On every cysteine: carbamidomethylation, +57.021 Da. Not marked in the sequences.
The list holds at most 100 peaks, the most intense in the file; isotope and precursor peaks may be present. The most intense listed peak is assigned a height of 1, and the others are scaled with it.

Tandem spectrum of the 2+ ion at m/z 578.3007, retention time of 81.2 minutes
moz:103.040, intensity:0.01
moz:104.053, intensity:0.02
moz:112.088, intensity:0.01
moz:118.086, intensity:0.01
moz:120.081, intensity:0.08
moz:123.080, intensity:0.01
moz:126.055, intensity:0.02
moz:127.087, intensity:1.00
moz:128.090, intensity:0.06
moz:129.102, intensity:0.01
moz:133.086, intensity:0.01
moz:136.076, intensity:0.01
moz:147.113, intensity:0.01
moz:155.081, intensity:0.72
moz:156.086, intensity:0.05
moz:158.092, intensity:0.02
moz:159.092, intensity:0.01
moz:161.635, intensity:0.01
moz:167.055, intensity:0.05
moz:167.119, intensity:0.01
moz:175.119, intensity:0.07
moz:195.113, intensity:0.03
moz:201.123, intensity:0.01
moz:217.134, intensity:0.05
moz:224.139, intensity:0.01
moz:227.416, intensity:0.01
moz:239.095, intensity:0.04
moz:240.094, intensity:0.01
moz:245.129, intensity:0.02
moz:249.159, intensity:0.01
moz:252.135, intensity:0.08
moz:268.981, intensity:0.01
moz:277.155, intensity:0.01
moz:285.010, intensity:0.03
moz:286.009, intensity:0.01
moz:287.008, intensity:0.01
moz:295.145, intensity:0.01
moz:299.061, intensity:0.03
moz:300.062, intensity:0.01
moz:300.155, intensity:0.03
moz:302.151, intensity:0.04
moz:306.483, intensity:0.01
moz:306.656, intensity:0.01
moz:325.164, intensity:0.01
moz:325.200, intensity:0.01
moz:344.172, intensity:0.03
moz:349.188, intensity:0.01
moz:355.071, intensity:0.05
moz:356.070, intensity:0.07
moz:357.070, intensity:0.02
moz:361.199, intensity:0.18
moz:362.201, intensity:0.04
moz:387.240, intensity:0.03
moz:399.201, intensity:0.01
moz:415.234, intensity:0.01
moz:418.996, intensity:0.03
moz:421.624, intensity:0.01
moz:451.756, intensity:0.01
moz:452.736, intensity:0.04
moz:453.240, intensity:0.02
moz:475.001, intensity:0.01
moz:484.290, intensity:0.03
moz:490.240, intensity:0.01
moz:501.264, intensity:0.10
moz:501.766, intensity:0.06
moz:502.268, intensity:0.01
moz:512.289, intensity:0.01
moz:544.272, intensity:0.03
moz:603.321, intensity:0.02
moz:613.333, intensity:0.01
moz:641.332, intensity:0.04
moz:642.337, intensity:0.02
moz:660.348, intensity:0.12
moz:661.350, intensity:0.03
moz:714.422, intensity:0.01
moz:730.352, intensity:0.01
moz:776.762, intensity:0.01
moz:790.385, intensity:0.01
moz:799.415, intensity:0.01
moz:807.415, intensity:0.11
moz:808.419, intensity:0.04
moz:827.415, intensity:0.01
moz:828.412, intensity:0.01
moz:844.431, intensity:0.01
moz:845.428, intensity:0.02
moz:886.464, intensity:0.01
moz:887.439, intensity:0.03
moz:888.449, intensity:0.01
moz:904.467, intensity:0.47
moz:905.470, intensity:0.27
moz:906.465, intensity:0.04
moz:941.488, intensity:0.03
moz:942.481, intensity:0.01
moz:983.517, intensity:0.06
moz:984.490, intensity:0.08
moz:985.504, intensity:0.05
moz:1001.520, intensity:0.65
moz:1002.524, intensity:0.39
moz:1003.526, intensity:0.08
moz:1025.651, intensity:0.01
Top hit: GPPPFGLEWR
Assignment confidence: secure
Modifications: none | Elemental formula: C56H78N14O13 | Cleavages seen: 8 of 9 | Protein match: Tapasin (TAPBP, O15533) | Order not shown by the fragments: G1-P2
Peaks accounted for: a2 at 127.087; b2 at 155.081; y8 at 1001.520; y7 at 904.467; y8 M+1 at 1002.524; y7 M+1 at 905.470; y2 at 361.199; y5 at 660.348; y6 at 807.415; y8(2+) at 501.264; y8-NH3 at 984.490; y8 M+2 at 1003.526; b3 at 252.135; F immonium at 120.081; y1 at 175.119; a2 M+1 at 128.090; y8(2+) M+1 at 501.766; y8-H2O at 983.517; internal PF-CO at 217.134; b2 M+1 at 156.086; y6 M+1 at 808.419; y2 M+1 at 362.201; internal PPFGLE at 641.332; y7(2+) at 452.736; internal PFG at 302.151; y5 M+1 at 661.350; internal GLE at 300.155; y2-NH3 at 344.172; internal PFGLE at 544.272; y7-NH3 at 887.439; internal PP at 195.113; internal PF at 245.129; y1-NH3 at 158.092; y4 at 603.321; y7(2+) M+1 at 453.240; internal PPFGLE M+1 at 642.337; y3 at 490.240; a3 at 224.139; internal PPFGL at 512.289; internal PFGLEW at 730.352; y8(2+) M+2 at 502.268; b4 at 349.188; internal PFGL at 415.234; R-NH3 immonium at 112.088; y6-NH3 at 790.385; W immonium at 159.092; internal PPFG at 399.201; y7-H2O at 886.464; internal PP-CO at 167.119; y7-NH3 M+1 at 888.449

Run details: The sample material stems from Homo sapiens. Recorded for this sample: material: primary macrophages; treatment: influenza A virus infection (H3N2 Udorn); time: 6 h; extract: phosphopeptide enrichment (iron affinity); method: Q Exactive positive DDA top10 HCD, 110 min gradient. Fragmentation was done with HCD.